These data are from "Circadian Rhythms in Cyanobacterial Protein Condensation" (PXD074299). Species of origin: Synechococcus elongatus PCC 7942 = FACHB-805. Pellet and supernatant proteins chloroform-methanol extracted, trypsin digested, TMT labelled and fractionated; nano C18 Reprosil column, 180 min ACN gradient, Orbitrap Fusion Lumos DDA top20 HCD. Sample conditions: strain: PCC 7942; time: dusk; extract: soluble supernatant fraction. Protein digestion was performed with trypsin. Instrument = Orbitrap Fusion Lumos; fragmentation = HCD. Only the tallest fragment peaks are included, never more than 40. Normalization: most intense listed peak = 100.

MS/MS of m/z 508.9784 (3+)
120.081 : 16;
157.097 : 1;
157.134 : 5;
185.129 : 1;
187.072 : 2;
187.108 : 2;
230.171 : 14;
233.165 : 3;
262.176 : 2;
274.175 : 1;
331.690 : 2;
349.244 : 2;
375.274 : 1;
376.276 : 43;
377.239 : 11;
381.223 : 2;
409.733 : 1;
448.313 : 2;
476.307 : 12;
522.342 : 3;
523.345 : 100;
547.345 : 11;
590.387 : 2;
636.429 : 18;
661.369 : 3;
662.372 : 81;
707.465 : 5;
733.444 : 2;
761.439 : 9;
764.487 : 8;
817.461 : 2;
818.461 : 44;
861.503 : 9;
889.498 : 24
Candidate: [TMT6plex]-FVADVGAIFK[TMT6plex] [secure]
PTMs: a TMT 6/10/11-plex tag on the N-terminus and a TMT 6/10/11-plex tag on K10
Molecular formula: C68[13C]8H119N13[15N]2O17
Precursor error: +1.1 ppm
Share of listed intensity explained: 95%
Bonds covered: 9 of 9
Protein: Small ribosomal subunit protein bS1 (rpsA, O33698)
Protein positions: 228-237
Species: Synechococcus elongatus
Neutral mass: 1523.913 Da
Peak identities: y2 523.345; b4 662.372; b6 818.461; y1 376.276; b7 889.498; y3 636.429; immonium F 120.081; tag ion 230.171; b2 476.307; b3 547.345; b1 377.239; b5 761.439; a7 861.503; y5 764.487; AI-28 internal 157.134; y4 707.465; y2^2 262.176; a1 349.244; AD internal 187.072; a2 448.313; a5 733.444; AI internal 185.129; VG internal 157.097